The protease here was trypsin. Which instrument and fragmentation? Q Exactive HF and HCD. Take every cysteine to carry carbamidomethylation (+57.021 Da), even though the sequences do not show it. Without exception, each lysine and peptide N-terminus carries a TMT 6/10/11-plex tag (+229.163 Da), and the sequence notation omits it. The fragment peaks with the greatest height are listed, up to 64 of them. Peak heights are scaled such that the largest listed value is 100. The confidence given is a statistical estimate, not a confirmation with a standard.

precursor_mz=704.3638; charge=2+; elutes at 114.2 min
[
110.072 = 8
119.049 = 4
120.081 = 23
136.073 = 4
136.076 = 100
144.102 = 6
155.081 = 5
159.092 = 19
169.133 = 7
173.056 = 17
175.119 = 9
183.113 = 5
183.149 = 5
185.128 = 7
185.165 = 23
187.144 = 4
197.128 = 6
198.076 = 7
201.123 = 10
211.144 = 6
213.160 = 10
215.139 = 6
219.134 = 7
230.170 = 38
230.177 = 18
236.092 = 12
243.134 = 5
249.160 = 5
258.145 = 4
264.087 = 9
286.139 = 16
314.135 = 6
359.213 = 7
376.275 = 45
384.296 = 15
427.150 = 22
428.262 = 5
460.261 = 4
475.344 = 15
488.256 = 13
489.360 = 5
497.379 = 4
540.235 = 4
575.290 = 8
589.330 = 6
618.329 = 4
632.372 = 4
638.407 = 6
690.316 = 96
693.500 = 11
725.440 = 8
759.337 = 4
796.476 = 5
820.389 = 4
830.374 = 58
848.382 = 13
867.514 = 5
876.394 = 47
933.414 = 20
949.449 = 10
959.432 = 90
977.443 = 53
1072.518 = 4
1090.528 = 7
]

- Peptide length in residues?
  Number of residues: 10.

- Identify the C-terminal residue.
  Serine (S).

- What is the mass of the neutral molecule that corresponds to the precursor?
  The m/z less the proton mass (1.00728), all multiplied by 2, is 1406.713 Da.

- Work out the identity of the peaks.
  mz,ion
219.134,y2 +LS
359.213,b1 +E
488.256,b2 +E
575.290,b3 +S
690.316,b4 +D
876.394,b5 +W
977.443,b6 +T
1090.528,b7 +I
201.123,y2-H2O
959.432,b6-H2O
1072.518,b7-H2O
460.261,a2
949.449,a6
159.092,imm W
230.170,whole tag

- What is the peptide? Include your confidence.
  EESDWTIVLS
How sure: very high